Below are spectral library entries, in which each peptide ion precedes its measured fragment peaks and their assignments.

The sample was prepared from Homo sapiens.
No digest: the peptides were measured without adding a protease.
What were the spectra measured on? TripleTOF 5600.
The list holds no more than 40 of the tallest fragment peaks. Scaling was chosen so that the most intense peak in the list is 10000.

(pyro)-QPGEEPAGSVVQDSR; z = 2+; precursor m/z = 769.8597
181.097	497 a2,
187.071	2766 int GE,
209.090	1172 b2,
226.114	458,
259.088	467,
262.151	2751 y2,
281.077	672,
298.102	1854 int GEE-H2O,
313.154	545 int PAGS,
316.113	1995 int GEE,
317.145	494,
367.158	768,
377.183	665 y3,
395.150	1261,
395.162	1188 b4,
505.223	636,
505.239	1365 y4,
508.264	665 y10++,
524.201	1478 b5,
604.307	1353 y5,
604.328	646,
703.363	508,
703.376	464 y6,
703.388	524,
790.399	627 y7,
790.419	795,
847.393	649,
847.430	3711 y8,
847.475	869,
918.459	523 y9,
918.474	585,
918.491	475,
997.515	469 y10-H2O,
997.528	566,
1015.522	10000 y10,
1015.542	7852,
1016.488	490,
1016.564	511,
1144.567	587 y11,
1144.588	489
How sure: 99%

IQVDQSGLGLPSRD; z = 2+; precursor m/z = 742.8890
131.118	1328,
225.124	1240 b2-NH3,
242.150	5962 b2,
242.157	3000,
242.164	1132,
457.194	1420,
457.202	1125 y4-NH3,
457.213	1876,
474.231	9663 y4,
474.245	4551,
474.260	2598,
644.322	2725,
644.340	4043 y6,
644.362	2096,
736.723	1232,
814.426	1691,
814.442	3110 y8,
814.454	2854,
901.435	1949,
901.475	4141 y9,
901.491	3547,
901.522	1287,
993.538	1254 b10-H2O,
1011.522	1099 y10-H2O,
1011.537	3301 b10,
1012.486	1609 y10-NH3,
1029.520	2678,
1029.539	4402 y10,
1029.555	3040,
1029.581	1344,
1144.518	2241,
1144.548	7666 y11,
1144.572	4292,
1144.588	4844,
1243.567	2871,
1243.580	3354,
1243.614	8833 y12,
1243.656	10000,
1243.676	4902,
1466.767	1060
How sure: 99%